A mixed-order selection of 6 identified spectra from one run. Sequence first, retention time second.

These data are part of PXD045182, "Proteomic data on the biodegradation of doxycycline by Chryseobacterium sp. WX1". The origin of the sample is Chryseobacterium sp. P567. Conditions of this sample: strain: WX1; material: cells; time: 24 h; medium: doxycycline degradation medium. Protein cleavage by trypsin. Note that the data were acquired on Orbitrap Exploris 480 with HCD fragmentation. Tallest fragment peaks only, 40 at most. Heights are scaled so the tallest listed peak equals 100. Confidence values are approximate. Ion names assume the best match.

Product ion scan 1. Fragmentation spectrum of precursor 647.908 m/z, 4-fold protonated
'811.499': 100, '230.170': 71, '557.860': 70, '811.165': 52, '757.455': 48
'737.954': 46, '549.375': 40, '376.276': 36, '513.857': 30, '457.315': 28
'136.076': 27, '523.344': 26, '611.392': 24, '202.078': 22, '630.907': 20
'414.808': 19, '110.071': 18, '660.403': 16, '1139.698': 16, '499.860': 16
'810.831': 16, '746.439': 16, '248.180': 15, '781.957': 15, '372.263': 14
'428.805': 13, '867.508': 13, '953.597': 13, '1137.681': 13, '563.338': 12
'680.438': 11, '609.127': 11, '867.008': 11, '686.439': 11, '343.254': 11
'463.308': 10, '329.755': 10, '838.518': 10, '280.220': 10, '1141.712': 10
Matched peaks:
376.276 y1+ +K(tmt)
523.344 y2+ +F
660.403 y3+ +H
757.455 y4+ +P
557.860 y5++ +K(tmt)
746.439 y8++ +YVD
781.957 y9++ +A
867.008 y11++ +GL
372.263 b3++ +(tmt)-K(tmt)VG
428.805 b4++ +L
457.315 b5++ +G
513.857 b6++ +L
549.375 b7++ +A
630.907 b8++ +Y
680.438 b9++ +V
737.954 b10++ +D
611.392 b11+++ +K(tmt)
110.071 immonium H
136.076 immonium Y
230.170 cleaved tag
867.508 y11++ isotope
Match: (tmt)-K(tmt)VGLGLAYVDK(tmt)PHFK(tmt)
Confidence: 0.99
Elution time: 32.5 minutes

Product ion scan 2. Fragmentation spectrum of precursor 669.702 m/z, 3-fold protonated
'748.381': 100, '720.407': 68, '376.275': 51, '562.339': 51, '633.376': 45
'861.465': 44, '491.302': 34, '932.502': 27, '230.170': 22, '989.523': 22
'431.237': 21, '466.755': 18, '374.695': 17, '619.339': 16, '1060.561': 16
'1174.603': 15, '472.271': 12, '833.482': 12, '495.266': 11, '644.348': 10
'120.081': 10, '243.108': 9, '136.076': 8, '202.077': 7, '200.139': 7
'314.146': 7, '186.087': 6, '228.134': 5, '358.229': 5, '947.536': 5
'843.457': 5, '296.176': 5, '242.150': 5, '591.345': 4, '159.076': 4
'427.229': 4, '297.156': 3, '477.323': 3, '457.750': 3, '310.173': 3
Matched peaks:
376.275 y1+ +K(tmt)
491.302 y2+ +D
562.339 y3+ +A
633.376 y4+ +A
720.407 y5+ +S
947.536 y7+ +NL
358.229 b1+ +(tmt)-Q
472.271 b2+ +N
619.339 b3+ +F
748.381 b4+ +E
861.465 b5+ +I
932.502 b6+ +A
989.523 b7+ +G
1060.561 b8+ +A
1174.603 b9+ +N
843.457 b5-H2O+
591.345 a3+
159.076 int. SA
186.087 int. AN
200.139 int. NL-CO
228.134 int. NL
242.150 int. IAG
243.108 int. GAN
314.146 int. AGAN
120.081 immonium F
230.170 cleaved tag
Match: (tmt)-QNFEIAGANLSAADK(tmt)
Confidence: 0.99
Elution time: 32.3 minutes

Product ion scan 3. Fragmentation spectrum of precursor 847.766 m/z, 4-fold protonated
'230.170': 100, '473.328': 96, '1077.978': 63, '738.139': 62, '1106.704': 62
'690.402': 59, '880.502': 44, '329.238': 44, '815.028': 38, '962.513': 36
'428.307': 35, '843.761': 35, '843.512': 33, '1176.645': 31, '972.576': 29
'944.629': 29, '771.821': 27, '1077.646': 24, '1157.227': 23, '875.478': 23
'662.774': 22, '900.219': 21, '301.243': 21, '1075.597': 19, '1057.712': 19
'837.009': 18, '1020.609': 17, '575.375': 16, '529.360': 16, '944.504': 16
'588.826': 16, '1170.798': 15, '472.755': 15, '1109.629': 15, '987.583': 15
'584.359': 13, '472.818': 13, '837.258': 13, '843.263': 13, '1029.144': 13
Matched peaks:
473.328 y2+ +PK(tmt)
944.629 y4+ +NK(tmt)
472.818 y4++
1057.712 y5+ +L
529.360 y5++
1170.798 y6+ +L
815.028 y10++
662.774 y11+++ +K(tmt)
1106.704 y13++ +PE
738.139 y13+++
1157.227 y14++ +T
771.821 y14+++
900.219 y18+++
987.583 y20+++ +FD
1020.609 y21+++ +V
329.238 b1+ +(tmt)-V
428.307 b2+ +V
575.375 b3+ +F
690.402 b4+ +D
875.478 b6+ +GQ
962.513 b7+ +S
1075.597 b8+ +I
1176.645 b9+ +T
880.502 b12++ +PEK(tmt)
1109.629 b16++
972.576 b20+++
944.504 b7-H2O+
301.243 a1+
843.263 precursor-H2O++++
843.512 precursor-NH3++++
584.359 int. PEK(tmt)
230.170 cleaved tag
843.761 precursor-NH3++++ isotope
Match: (tmt)-VVFDGQSITPEK(tmt)PVYVLLNK(tmt)PK(tmt)
Confidence: 0.99
Elution time: 41.6 minutes

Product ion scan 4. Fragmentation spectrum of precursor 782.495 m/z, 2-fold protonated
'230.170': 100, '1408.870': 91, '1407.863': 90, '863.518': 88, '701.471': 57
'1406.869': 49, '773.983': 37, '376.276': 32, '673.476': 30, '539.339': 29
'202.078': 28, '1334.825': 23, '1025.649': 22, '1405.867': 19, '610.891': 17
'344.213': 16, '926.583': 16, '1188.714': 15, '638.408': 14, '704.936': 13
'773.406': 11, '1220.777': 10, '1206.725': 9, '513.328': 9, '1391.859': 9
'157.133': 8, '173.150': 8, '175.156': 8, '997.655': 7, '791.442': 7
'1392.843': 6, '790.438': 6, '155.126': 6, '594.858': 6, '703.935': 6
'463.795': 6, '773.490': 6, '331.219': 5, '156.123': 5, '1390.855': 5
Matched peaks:
376.276 y1+ +K(tmt)
539.339 y2+ +Y
638.408 y3+ +V
863.518 y5+ +PQ
1220.777 y6+ +K(tmt)
610.891 y6++
344.213 b1+ +(tmt)-N
701.471 b2+ +K(tmt)
926.583 b4+ +PQ
463.795 b4++
1025.649 b5+ +V
513.328 b5++
1188.714 b6+ +Y
594.858 b6++
673.476 a2+
997.655 a5+
773.490 precursor-H2O++
773.983 precursor-NH3++
230.170 cleaved tag
Match: (tmt)-NK(tmt)PQVYK(tmt)
Confidence: 0.95
Elution time: 18.7 minutes

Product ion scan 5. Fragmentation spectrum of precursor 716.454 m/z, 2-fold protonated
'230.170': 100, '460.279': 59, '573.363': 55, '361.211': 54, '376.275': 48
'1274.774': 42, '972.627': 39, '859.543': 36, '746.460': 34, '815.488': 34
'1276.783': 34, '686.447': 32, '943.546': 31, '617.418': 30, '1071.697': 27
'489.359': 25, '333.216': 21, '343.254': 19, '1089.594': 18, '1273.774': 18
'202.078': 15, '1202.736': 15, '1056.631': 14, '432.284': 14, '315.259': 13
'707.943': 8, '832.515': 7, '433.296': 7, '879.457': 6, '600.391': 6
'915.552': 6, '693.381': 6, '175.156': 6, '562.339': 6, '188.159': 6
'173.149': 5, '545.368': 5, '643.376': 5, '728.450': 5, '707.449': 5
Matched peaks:
376.275 y1+ +K(tmt)
489.359 y2+ +L
617.418 y3+ +Q
746.460 y4+ +E
859.543 y5+ +L
972.627 y6+ +L
1071.697 y7+ +V
361.211 b1+ +(tmt)-M
460.279 b2+ +V
573.363 b3+ +L
686.447 b4+ +L
815.488 b5+ +E
943.546 b6+ +Q
1056.631 b7+ +L
600.391 y3-NH3+
728.450 y4-H2O+
333.216 a1+
432.284 a2+
545.368 a3+
915.552 a6+
707.449 precursor-H2O++
707.943 precursor-NH3++
230.170 cleaved tag
Match: (tmt)-MVLLEQLK(tmt)
Confidence: 0.99
Elution time: 40.6 minutes

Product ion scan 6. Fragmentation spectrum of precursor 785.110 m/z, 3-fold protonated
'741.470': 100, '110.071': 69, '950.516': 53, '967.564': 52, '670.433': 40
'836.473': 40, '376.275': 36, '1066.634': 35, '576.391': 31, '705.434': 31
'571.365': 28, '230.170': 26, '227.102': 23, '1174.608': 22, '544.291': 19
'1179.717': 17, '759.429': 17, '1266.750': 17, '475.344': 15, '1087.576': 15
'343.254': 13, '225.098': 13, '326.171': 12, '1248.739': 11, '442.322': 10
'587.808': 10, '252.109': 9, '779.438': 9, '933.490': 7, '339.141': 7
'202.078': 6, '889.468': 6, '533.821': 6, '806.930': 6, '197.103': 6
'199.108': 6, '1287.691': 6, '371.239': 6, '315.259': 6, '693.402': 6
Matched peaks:
376.275 y1+ +K(tmt)
475.344 y2+ +V
576.391 y3+ +T
705.434 y4+ +E
836.473 y5+ +M
950.516 y6+ +N
1087.576 y7+ +H
544.291 y7++
1174.608 y8+ +S
587.808 y8++
1287.691 y9+ +I
806.930 y12++ +PEV
343.254 b1+ +(tmt)-L
442.322 b2+ +V
571.365 b3+ +E
670.433 b4+ +V
741.470 b5+ +A
967.564 b7+ +PE
1066.634 b8+ +V
1179.717 b9+ +I
1266.750 b10+ +S
759.429 b12++ +HN
889.468 b14++ +ME
933.490 y6-NH3+
1248.739 b10-H2O+
693.402 b11-H2O++
315.259 a1+
779.438 precursor-NH3+++
197.103 int. SH-CO
199.108 int. PE-CO
225.098 int. SH
227.102 int. PE
252.109 int. HN
326.171 int. PEV
339.141 int. SHN
110.071 immonium H
230.170 cleaved tag
Match: (tmt)-LVEVAPEVISHNMETVK(tmt)
Confidence: 0.99
Elution time: 37.2 minutes